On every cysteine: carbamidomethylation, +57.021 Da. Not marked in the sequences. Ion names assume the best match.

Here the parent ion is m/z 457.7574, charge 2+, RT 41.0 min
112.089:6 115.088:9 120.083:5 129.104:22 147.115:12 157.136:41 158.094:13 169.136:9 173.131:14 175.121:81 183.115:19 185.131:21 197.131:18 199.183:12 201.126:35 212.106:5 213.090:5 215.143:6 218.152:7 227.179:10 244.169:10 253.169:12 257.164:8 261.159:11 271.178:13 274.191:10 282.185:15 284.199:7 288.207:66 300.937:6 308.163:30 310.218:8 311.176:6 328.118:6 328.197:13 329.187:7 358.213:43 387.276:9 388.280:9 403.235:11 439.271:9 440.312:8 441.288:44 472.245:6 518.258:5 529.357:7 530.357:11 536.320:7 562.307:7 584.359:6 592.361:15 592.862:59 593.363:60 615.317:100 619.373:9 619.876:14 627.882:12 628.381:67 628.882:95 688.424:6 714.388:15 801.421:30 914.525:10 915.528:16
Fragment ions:
615.32 y5
175.12 y1
288.21 y2
201.13 b2
801.42 y7
308.16 y5^2
183.12 b2-18
282.19 b3-18
714.39 y6
173.13 a2
158.09 y1-17
271.18 y2-17
403.24 y3
328.12 int PDD
112.09 imm. R-17
518.26 y4
Proposed peptide: ISVPDDIR
Certainty: almost certain, 99%
Other possibilities: none
Modified residues: none
Elemental formula: C39H67N11O14
Error: +14.6 ppm
Intensity explained: 36%
Bonds covered: 7 of 7
Species: Carnobacterium maltaromaticum
Order not fixed by the main ion series: none

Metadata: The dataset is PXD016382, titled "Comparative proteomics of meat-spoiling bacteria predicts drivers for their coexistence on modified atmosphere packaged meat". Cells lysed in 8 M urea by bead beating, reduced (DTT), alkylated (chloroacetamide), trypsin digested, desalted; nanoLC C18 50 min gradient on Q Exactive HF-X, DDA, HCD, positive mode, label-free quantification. Digestion of the proteins employed trypsin. Instrument: Q Exactive HF-X; fragmentation: HCD.